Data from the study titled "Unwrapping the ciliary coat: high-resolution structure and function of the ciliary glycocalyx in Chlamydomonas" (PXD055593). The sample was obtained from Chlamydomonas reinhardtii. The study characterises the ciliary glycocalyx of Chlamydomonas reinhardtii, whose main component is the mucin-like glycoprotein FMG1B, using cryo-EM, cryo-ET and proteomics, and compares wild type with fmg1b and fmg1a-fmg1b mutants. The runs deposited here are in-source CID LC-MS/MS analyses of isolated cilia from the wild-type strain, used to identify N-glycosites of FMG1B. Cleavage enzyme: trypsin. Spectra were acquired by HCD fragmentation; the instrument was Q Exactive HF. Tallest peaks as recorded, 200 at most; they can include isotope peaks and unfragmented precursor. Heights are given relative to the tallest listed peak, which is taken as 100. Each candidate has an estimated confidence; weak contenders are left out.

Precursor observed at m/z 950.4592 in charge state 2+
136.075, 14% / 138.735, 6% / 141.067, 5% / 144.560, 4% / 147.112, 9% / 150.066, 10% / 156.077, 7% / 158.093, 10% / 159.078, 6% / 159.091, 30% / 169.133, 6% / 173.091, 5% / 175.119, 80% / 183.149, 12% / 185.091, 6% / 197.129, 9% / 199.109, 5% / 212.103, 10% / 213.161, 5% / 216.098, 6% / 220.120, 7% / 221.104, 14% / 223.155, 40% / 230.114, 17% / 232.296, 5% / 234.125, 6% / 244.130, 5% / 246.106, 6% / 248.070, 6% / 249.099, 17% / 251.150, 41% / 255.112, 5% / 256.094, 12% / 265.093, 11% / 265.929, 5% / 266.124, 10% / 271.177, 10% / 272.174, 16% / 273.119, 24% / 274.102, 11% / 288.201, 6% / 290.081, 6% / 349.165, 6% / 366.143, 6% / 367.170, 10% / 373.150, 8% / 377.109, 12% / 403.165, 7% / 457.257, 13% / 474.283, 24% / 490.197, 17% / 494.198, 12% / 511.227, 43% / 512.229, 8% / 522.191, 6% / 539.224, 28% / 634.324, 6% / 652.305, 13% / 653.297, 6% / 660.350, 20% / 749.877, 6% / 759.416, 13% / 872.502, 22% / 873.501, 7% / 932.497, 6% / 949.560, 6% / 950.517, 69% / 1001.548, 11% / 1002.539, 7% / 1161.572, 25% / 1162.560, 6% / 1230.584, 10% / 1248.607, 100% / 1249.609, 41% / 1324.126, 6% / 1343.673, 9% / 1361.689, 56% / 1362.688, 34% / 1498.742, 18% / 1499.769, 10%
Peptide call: GDTQHLSC(+57.02)ELVGEWLR
Match probability: 0.99
Modified residues: carbamidomethylation on C8
Precursor error: +4.9 ppm
Matched intensity: 69%
Cleavages seen: 12 of 15
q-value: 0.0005
Taxon: Chlamydomonas reinhardtii
Precursor neutral mass: 1898.904 Da
Ion assignments: 1248.607 y10, 175.119 y1, 1361.689 y11, 511.227 a5, 1249.609 y10 iso1, 251.150 int(HL), 223.155 int(HL-CO), 1362.688 y11 iso1, 159.091 imm. W, 539.224 b5, 1161.572 y9, 474.283 y3, 872.502 y7, 660.350 y5, 1498.742 y12, 230.114 int(TQ), 490.197 int(LSC(+57.02)E), 652.305 b6, 759.416 y6, 457.257 y3-NH3, 256.094 b3-H2O, 274.102 b3, 1001.548 y8, 1230.584 y10-H2O, 271.177 y2-NH3, 212.103 int(TQ-H2O), 367.170 int(TQH), 266.124 int(QH), 158.093 y1-NH3, 1343.673 y11-H2O, 512.229 a5 iso1, 373.150 int(GEW), 403.165 int(C(+57.02)EL), 873.501 y7 iso1, 246.106 a3, 749.877 y12 2+, 522.191 b5-NH3, 288.201 y2, 290.081 int(C(+57.02)E), 248.070 int(SC(+57.02)), 213.161 int(LV)